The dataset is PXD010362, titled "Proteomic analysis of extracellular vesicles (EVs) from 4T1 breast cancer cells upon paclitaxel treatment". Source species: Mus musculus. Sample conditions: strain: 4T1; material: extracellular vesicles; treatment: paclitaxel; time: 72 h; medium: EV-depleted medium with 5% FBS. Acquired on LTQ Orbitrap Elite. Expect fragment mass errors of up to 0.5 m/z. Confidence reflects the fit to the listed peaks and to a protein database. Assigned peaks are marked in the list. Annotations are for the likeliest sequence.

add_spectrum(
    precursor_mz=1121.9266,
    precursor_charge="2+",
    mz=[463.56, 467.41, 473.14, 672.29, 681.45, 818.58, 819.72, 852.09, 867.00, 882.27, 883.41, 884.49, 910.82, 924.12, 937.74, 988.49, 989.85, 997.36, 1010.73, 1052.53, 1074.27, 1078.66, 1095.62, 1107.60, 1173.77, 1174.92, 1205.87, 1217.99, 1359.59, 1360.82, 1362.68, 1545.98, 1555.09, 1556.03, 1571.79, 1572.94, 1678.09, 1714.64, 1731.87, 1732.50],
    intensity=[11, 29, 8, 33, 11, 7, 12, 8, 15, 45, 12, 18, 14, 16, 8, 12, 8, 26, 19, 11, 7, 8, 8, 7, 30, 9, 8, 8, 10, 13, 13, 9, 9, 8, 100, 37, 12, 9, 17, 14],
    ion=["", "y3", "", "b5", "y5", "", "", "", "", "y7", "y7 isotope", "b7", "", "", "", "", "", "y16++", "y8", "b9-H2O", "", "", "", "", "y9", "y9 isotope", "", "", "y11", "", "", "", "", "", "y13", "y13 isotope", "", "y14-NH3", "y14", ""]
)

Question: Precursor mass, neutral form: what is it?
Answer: In daltons, 2241.839, from (m/z − 1.00728) × 2.

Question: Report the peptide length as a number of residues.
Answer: 18 amino acid residues.

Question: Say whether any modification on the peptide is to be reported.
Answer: Yes, the following: carbamidomethylation on C5, carbamidomethylation on C16 and carbamidomethylation on C17.

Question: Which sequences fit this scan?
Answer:
1. YSFNC(cam)PDGEYQSNDVC(cam)C(cam)K	0.99

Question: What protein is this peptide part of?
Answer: Tumor necrosis factor receptor superfamily member 23 (Tnfrsf23, Q9ER63), residues 34 to 51.